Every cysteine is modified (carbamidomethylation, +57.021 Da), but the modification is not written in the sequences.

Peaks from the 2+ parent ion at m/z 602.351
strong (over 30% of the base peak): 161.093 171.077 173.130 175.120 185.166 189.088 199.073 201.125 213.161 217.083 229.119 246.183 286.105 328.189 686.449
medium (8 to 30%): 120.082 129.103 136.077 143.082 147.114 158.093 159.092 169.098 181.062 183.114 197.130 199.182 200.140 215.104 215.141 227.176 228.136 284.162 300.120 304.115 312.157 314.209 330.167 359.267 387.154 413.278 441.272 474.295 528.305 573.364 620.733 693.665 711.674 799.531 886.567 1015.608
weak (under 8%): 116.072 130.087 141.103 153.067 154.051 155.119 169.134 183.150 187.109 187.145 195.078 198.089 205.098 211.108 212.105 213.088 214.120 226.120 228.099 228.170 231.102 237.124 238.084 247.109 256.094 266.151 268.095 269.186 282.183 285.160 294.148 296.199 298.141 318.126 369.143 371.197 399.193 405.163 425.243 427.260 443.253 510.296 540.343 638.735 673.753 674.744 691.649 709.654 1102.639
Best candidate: TSESILVDLVK (0.99)
Modifications: none; Molecular formula: C53H94N12O19; Theoretical neutral mass: 1202.6758 Da; Share of listed intensity explained: 47%; Bonds covered: 10 of 10; Protein match: Transforming growth factor-beta-induced protein (MGAL_10B016598, A0A8B6E380); Protein positions: 33-43; Protein's organism: Mytilus galloprovincialis; Order taken from the database: none
Identified fragments: 129.103 y1-H2O | 130.087 y1-NH3 | 147.114 y1 | 161.093 a2 | 171.077 b2-H2O | 189.088 b2 | 228.170 y2-H2O | 246.183 y2 | 286.105 int. SES-H2O | 296.199 int. SIL-H2O | 300.120 b3-H2O | 304.115 int. SES | 312.157 int. ESI-H2O | 314.209 int. SIL | 328.189 int. LVD | 330.167 int. ESI | 359.267 y3 | 387.154 b4-H2O | 405.163 b4 | 413.278 int. SILV | 427.260 int. VDLV | 441.272 int. ILVD | 443.253 int. ESIL | 474.295 y4 | 573.364 y5 | 686.449 y6 | 799.531 y7 | 886.567 y8 | 1015.608 y9 | 1102.639 y10

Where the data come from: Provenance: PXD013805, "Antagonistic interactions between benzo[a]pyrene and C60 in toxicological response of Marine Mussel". In terms of species, the sample is from Mytilus galloprovincialis. The sample was digested using trypsin. Measured on LTQ Orbitrap Velos.